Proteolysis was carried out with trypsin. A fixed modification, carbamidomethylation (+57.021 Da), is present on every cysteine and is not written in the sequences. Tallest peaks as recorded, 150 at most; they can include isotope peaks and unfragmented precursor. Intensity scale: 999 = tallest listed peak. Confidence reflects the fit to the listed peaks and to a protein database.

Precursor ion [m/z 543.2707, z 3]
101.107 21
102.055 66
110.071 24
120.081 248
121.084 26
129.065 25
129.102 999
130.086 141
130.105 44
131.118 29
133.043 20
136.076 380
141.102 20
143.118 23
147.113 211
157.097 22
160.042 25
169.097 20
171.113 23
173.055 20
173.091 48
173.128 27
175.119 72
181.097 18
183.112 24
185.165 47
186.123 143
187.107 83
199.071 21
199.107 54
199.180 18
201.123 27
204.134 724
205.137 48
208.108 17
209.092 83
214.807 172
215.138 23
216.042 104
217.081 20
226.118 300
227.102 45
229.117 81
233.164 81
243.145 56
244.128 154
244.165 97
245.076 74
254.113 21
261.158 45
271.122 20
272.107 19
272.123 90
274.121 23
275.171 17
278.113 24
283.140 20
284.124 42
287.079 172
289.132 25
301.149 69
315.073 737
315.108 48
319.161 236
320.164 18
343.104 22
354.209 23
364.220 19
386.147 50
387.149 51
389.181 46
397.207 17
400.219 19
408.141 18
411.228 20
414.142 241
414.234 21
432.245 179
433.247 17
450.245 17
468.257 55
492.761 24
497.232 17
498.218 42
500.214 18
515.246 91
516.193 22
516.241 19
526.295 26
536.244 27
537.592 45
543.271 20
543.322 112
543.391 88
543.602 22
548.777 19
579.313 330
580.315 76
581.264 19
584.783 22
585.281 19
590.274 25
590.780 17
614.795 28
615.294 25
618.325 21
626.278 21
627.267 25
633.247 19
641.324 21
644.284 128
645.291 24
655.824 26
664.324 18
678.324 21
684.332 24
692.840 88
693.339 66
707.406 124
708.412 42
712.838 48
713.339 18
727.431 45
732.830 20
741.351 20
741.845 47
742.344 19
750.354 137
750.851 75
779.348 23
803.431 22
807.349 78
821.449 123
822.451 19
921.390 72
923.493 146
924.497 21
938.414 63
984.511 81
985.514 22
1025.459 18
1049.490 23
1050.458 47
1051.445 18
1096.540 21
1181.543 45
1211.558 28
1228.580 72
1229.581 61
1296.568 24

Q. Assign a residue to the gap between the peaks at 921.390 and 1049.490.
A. They sit 128.100 apart, and that matches lysine (K) (residue mass 128.095).

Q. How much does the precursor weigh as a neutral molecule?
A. 1626.790 Da. Working: subtract the proton mass 1.00728 from the m/z, then multiply by 3.

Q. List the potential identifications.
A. {"KDGVDEYNKFIDGK": "99%"}

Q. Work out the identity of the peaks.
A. 101.107 -> a1 | 102.055 -> Imm-E | 120.081 -> Imm-F | 121.084 -> Imm-F isotope | 129.102 -> y1-H2O | 130.086 -> y1-NH3 | 130.105 -> y1-H2O isotope | 136.076 -> Imm-Y | 147.113 -> y1 | 157.097 -> int. GV | 173.055 -> int. DG | 186.123 -> y2-H2O | 187.107 -> y2-NH3 | 201.123 -> int. ID-CO | 204.134 -> y2 | 205.137 -> y2 isotope | 217.081 -> int. DE-CO | 226.118 -> b2-H2O | 227.102 -> b2-NH3 | 229.117 -> int. ID | 233.164 -> int. FI-CO | 243.145 -> int. NK | 244.128 -> b2 | 245.076 -> int. DE | 261.158 -> int. FI | 272.123 -> int. DGV | 278.113 -> int. YN | 283.140 -> b3-H2O | 284.124 -> b3-NH3 | 301.149 -> b3 | 319.161 -> y3 | 320.164 -> y3 isotope | 354.209 -> y6^2 | 387.149 -> int. DGVD | 400.219 -> b4 | 408.141 -> int. DEY | 411.228 -> y7^2 | 414.234 -> y4-H2O | 432.245 -> y4 | 433.247 -> y4 isotope | 492.761 -> y8^2 | 497.232 -> b5-H2O | 498.218 -> b5-NH3 | 515.246 -> b5 | 516.241 -> b9-H2O^2 | 537.592 -> precursor-NH3^3 | 543.271 -> precursor^3 | 543.602 -> precursor^3 isotope | 579.313 -> y5 | 580.315 -> y5 isotope | 590.274 -> b10-NH3^2 | 590.780 -> b10-NH3^2 isotope | 614.795 -> y10^2 | 615.294 -> y10^2 isotope | 626.278 -> b6-H2O | 627.267 -> b6-NH3 | 644.284 -> b6 | 645.291 -> b6 isotope | 664.324 -> y11^2 | 684.332 -> y12-NH3^2 | 692.840 -> y12^2 | 693.339 -> y12^2 isotope | 707.406 -> y6 | 708.412 -> y6 isotope | 712.838 -> b12^2 | 713.339 -> b12^2 isotope | 732.830 -> b13-NH3^2 | 741.351 -> b13^2 | 741.845 -> y13-NH3^2 | 742.344 -> y13-NH3^2 isotope | 750.354 -> y13^2 | 750.851 -> y13^2 isotope | 803.431 -> y7-H2O | 807.349 -> b7 | 821.449 -> y7 | 822.451 -> y7 isotope | 921.390 -> b8 | 984.511 -> y8 | 985.514 -> y8 isotope | 1049.490 -> b9 | 1096.540 -> y9-NH3 | 1211.558 -> y10-NH3 | 1228.580 -> y10 | 1229.581 -> y10 isotope

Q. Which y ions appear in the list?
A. y1, y2, y3, y4, y5, y6, y7, y8, y10, y11, y12 and y13.

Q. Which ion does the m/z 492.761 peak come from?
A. The ion observed at m/z 492.761 is y8^2. It represents the last 8 residues (YNKFIDGK), charge 2+.

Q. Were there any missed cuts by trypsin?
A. Uncut after K1 and K9; total 2.